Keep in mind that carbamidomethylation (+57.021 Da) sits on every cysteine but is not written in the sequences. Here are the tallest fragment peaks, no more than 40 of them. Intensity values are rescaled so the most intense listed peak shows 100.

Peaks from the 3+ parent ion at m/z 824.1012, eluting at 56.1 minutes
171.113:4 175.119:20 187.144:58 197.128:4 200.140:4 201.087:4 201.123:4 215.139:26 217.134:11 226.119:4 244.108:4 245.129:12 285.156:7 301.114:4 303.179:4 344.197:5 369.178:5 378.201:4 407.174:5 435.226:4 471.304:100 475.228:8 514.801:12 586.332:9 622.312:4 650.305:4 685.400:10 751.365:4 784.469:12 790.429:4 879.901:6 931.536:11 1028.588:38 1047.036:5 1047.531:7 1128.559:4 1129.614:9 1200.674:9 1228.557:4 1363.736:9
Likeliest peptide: TLYGWAEASKYATPFVVDPAKR
How sure: secure, 99%
Could also be: none
Elemental formula: C116H172N28O32
Monoisotopic mass: 2469.2692 Da
Mass error: +5.1 ppm
Cleavages seen: 12 of 21
Protein: Phosphoserine aminotransferase (serC, A0ABY6I9B9)
Residues: 283-304
Precursor neutral mass: 2469.282 Da
Explained peaks: y4 471.30; a2 187.14; y9 1028.59; b2 215.14; y1 175.12; y9^2+ 514.80; int PF 245.13; y7 784.47; y8 931.54; int PF-CO 217.13; y6 685.40; y11 1200.67; y5 586.33; y12 1363.74; y5-NH3^2+ 285.16; y19^2+ 13C 1047.53; int YGW 407.17; y19^2+ 1047.04; int PFV 344.20; b2-H2O 197.13; int AE 201.09; b4 435.23; int AK 200.14; int GW 244.11; b3 378.20

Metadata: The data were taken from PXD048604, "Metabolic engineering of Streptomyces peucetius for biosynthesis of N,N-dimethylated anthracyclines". Organism: Streptomyces peucetius subsp. caesius. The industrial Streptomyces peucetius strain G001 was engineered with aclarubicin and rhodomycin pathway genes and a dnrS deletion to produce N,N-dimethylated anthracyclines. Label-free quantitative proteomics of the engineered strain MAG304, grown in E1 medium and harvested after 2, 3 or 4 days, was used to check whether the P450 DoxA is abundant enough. Protein cleavage by trypsin. For these measurements the instrument was Q Exactive HF and fragmentation was done by HCD.